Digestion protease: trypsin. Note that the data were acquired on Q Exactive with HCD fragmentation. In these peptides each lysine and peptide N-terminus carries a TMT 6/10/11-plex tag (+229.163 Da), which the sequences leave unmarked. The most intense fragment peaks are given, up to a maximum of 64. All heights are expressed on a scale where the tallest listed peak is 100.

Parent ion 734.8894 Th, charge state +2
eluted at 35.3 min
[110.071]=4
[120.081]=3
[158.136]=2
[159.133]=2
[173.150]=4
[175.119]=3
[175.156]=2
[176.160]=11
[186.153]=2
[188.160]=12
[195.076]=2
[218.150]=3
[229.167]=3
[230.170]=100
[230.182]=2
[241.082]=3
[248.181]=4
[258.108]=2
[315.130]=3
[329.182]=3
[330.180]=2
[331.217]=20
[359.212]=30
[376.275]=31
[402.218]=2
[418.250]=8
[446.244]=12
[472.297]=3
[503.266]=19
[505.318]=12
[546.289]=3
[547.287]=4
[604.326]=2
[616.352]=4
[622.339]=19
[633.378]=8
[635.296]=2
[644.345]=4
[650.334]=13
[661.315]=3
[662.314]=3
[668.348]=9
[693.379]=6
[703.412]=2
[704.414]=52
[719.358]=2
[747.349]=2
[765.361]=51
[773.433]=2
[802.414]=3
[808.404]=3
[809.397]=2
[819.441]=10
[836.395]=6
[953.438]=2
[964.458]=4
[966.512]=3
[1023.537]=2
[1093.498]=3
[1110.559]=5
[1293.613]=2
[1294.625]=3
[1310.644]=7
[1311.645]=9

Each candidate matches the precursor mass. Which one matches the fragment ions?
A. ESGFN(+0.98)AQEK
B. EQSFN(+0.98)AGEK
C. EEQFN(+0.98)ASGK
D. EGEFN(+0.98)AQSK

Pick A, ESGFN(+0.98)AQEK. The counts of b and y ions that match are 16 for A, 8 for B, 4 for C and 4 for D.

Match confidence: firm
Fragment annotation: 376.28 = y(1), 505.32 = y(2), 633.38 = y(3), 704.41 = y(4), 819.44 = y(5), 966.51 = y(6), 1023.54 = y(7), 1110.56 = y(8), 359.21 = b(1), 446.24 = b(2), 503.27 = b(3), 650.33 = b(4), 765.36 = b(5), 836.40 = b(6), 964.46 = b(7), 1093.50 = b(8), 616.35 = y(3)-NH3, 802.41 = y(5)-NH3, 747.35 = b(5)-H2O, 331.22 = a(1), 418.25 = a(2), 622.34 = a(4), 808.40 = a(6), 258.11 = internal QE, 315.13 = internal N(+0.98)AQ, 120.08 = immonium F, 230.17 = whole tag